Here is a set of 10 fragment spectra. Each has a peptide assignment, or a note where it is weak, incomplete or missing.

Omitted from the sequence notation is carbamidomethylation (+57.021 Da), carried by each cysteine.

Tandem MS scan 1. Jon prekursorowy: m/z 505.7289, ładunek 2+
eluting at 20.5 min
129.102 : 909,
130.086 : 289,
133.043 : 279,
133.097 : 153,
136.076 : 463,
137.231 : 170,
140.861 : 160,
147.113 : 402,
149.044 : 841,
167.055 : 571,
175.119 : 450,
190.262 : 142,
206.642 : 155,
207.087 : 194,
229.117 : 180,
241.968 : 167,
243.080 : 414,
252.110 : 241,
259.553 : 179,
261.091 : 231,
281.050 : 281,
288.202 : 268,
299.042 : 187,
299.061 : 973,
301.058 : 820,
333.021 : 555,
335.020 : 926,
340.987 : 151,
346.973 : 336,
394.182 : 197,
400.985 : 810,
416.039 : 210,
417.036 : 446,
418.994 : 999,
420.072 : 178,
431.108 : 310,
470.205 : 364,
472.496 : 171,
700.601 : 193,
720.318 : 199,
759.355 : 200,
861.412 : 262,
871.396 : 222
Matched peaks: [(147.113, "y1 +K"), (470.205, "y3 +CY"), (759.355, "y6 +AAF"), (252.110, "b2 +HN"), (394.182, "b4 +AA"), (129.102, "y1-H2O"), (130.086, "y1-NH3"), (133.043, "imm C(cam)"), (136.076, "imm Y")]
Suggested sequence: HNAAFCYK
Match confidence: 0.55
Other possibilities: other 0.45

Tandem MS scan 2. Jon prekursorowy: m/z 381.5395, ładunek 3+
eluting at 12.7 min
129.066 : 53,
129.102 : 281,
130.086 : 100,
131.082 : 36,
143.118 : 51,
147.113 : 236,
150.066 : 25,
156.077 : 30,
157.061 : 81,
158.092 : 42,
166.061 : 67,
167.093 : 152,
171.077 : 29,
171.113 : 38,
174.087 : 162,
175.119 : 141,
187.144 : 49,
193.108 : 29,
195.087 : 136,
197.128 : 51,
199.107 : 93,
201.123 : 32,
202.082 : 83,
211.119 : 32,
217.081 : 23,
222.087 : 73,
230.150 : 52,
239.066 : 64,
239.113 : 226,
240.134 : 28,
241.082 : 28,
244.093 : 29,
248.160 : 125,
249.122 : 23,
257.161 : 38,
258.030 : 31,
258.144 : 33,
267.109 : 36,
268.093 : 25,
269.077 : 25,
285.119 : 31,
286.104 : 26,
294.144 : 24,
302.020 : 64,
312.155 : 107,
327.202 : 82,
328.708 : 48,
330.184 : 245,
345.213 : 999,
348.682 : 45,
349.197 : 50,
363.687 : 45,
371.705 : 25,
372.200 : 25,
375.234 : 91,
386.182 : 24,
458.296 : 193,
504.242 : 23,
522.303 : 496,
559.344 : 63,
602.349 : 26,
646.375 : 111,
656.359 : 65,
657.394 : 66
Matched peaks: -
Suggested sequence: unknown

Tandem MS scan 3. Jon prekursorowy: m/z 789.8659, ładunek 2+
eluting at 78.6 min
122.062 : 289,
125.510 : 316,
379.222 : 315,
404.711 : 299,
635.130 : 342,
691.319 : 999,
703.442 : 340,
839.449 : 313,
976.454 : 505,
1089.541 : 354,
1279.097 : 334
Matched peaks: [(691.319, "y6"), (976.454, "y9 +GLD"), (1089.541, "y10 +L")]
Suggested sequence: CESLLGLDPATCSR
Match confidence: 0.60
Other possibilities: other 0.40

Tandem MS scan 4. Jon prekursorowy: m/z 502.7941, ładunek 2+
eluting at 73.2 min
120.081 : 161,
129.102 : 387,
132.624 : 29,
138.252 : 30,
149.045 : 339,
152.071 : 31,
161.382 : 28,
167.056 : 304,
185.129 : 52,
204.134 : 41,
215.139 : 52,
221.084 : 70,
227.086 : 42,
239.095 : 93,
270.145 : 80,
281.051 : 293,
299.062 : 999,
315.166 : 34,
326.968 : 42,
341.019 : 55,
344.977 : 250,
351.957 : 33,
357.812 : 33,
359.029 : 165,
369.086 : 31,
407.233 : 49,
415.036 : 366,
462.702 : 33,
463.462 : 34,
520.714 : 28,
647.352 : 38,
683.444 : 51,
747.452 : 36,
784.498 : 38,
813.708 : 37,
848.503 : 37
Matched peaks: -
Suggested sequence: no reliable match

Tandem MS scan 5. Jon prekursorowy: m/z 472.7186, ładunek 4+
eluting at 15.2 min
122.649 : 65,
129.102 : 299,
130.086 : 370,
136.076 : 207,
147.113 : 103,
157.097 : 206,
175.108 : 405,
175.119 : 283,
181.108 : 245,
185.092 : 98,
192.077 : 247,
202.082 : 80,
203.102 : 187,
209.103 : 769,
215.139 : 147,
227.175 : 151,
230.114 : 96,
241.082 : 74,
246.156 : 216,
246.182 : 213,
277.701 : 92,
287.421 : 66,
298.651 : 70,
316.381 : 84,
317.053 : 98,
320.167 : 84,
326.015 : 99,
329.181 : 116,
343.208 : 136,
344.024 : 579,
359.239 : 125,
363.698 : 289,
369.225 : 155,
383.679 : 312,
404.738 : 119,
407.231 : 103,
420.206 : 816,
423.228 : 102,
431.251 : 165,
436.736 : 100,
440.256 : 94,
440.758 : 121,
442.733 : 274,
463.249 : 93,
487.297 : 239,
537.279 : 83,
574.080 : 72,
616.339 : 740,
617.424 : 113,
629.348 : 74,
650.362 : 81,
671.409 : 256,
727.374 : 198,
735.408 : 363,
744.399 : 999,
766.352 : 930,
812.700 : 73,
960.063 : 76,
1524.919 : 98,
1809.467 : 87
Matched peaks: -
Suggested sequence: unknown

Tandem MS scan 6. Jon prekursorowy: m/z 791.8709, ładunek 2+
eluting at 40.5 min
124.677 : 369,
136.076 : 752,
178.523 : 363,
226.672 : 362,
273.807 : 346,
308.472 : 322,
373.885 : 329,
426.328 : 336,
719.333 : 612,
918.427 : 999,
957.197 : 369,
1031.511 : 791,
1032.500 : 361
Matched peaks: [(719.333, "y6"), (918.427, "y8 +QA"), (1031.511, "y9 +L"), (136.076, "imm Y")]
Suggested sequence: YASETLQAQSEEAR
Match confidence: 0.60
Other possibilities: other 0.40

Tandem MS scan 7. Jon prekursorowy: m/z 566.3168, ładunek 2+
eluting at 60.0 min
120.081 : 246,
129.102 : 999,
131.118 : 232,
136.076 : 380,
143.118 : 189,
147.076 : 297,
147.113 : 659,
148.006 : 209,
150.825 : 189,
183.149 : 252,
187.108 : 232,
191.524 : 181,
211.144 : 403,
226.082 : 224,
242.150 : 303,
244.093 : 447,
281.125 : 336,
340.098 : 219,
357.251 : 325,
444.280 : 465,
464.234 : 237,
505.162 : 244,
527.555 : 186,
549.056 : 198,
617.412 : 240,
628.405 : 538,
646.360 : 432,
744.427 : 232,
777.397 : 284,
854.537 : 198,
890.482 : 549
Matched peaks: [(147.113, "y1 +K"), (464.234, "y4 +TSE"), (777.397, "y7 +AEI"), (890.482, "y8 +L"), (242.150, "b2 +IQ"), (129.102, "y1-H2O")]
Suggested sequence: IQLAEITSEK
Match confidence: 0.80
Other possibilities: other 0.20

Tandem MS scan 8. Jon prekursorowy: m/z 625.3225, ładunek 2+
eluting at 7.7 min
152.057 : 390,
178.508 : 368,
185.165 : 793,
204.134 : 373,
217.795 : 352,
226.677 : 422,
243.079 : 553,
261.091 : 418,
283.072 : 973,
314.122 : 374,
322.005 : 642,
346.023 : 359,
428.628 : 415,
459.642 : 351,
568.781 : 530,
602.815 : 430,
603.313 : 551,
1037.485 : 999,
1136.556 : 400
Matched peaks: -
Suggested sequence: no confident match

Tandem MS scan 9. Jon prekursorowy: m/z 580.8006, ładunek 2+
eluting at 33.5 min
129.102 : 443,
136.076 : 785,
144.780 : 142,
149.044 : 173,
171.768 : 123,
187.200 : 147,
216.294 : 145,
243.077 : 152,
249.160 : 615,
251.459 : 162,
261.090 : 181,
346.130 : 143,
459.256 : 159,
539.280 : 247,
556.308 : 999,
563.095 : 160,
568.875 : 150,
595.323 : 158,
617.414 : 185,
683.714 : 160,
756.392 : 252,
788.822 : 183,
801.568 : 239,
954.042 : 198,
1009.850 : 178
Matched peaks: [(459.256, "y4"), (556.308, "y5 +P"), (756.392, "y7 +AE"), (129.102, "y1-H2O"), (539.280, "y5-NH3"), (249.160, "a2"), (136.076, "imm Y")]
Suggested sequence: YIQAEPPTNK
Match confidence: 0.80
Other possibilities: other 0.20

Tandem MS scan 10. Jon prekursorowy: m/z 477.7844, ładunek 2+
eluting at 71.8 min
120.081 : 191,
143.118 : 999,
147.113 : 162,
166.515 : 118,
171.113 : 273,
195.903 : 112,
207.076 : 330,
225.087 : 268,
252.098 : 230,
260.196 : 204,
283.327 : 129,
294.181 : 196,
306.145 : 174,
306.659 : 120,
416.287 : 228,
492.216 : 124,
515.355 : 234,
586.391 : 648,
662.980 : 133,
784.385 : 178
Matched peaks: -
Suggested sequence: none found

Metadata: The origin of the sample is Homo sapiens. Experimental condition: strain: LNCaP; material: nuclear lysate. Digestion enzyme: trypsin. Instrument and fragmentation method: Orbitrap Exploris 480, HCD.